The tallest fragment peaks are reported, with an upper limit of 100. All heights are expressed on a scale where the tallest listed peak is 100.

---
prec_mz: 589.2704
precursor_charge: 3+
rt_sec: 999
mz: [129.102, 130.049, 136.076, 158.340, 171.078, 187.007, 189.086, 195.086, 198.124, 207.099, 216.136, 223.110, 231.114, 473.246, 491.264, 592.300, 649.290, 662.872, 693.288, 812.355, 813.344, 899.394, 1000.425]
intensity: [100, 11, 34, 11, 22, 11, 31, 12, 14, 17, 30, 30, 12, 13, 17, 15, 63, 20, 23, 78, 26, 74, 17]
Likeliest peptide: SKQFTSSTSYNRGDST - 0.99
PTMs: none | Elemental formula: C72H112N22O30 | Theoretical neutral mass: 1764.7915 Da | Precursor mass error: -1.2 ppm | Bonds covered: 8 of 15 | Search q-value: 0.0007 | From protein: Fibrinogen alpha chain (FGA, P02671) | Residues: 580-595 | Residues whose order the peaks leave open: S1-K2, Q3-F4, N11-D14, S15-T16
Peak identities: y7 (812.355), y8 (899.394), y6 (649.290), Y immonium (136.076), y2-H2O (189.086), b2 (216.136), b4 (491.264), y2 (207.099), y9 (1000.425), b5 (592.300), b2-H2O (198.124), b4-H2O (473.246)

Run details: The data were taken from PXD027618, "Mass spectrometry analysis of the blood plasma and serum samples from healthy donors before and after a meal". Origin (species): Homo sapiens. Sample conditions: material: blood serum; clinical group: healthy; extract: endogenous peptides (below 10 kDa ultrafiltrate, C18 desalted). No protease was used to prepare these peptides. MS used: Q Exactive HF.